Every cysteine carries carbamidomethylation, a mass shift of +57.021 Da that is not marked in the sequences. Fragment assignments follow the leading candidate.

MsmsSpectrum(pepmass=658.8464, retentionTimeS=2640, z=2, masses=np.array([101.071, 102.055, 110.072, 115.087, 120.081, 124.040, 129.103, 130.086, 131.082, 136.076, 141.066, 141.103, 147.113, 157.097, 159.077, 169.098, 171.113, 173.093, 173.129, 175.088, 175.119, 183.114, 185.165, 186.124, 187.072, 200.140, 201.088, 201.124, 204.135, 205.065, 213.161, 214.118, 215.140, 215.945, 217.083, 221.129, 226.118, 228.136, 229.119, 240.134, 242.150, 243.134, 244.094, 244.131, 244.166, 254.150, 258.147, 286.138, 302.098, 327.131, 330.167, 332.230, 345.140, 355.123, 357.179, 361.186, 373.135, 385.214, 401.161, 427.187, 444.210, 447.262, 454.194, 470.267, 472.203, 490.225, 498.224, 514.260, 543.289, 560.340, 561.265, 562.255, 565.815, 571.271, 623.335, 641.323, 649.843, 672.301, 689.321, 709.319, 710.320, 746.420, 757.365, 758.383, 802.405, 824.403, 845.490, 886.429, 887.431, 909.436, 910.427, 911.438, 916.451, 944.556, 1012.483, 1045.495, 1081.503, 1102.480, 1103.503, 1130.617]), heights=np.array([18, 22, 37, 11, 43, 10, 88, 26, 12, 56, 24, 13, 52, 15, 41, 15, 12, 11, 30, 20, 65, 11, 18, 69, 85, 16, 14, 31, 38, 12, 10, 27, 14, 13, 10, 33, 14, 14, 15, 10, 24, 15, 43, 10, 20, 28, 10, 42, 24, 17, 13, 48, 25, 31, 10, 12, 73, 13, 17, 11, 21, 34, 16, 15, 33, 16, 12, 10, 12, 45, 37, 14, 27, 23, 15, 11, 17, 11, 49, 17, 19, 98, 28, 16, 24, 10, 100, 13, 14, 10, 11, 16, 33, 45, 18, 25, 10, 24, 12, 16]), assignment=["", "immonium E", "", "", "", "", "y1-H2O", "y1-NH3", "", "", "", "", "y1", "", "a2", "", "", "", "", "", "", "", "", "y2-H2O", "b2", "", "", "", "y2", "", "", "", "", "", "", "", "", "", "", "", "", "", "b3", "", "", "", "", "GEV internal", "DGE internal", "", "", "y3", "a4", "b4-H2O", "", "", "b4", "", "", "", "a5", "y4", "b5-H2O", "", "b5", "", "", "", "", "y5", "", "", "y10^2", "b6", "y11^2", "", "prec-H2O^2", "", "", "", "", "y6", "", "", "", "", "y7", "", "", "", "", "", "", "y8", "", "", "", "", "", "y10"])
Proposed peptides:
1. ADGEVVWLDKGK, probability 99%
PTMs: none
Precursor mass error: +0.8 ppm
Matched intensity: 47%
Bond coverage: 11 of 11
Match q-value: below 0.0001
Organism: Ectocarpus siliculosus
Observed mass: 1315.678 Da
Order taken from the database: none
Likely also present: ASLENLQAEADR [z=2] - 175.119 (y1), 361.186 (y3), 490.225 (y4), 561.265 (y5), 689.321 (y6), 802.405 (y7), 916.451 (y8), 1045.495 (y9)

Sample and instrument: In terms of species, the sample is from Ectocarpus siliculosus. Conditions of this sample: strain: Ec32; material: histones from isolated nuclei; extract: acid-extracted histones, SDS-PAGE gel band, protease digest. The proteins were cleaved with trypsin. Instrument: Q Exactive HF-X (fragmentation by HCD).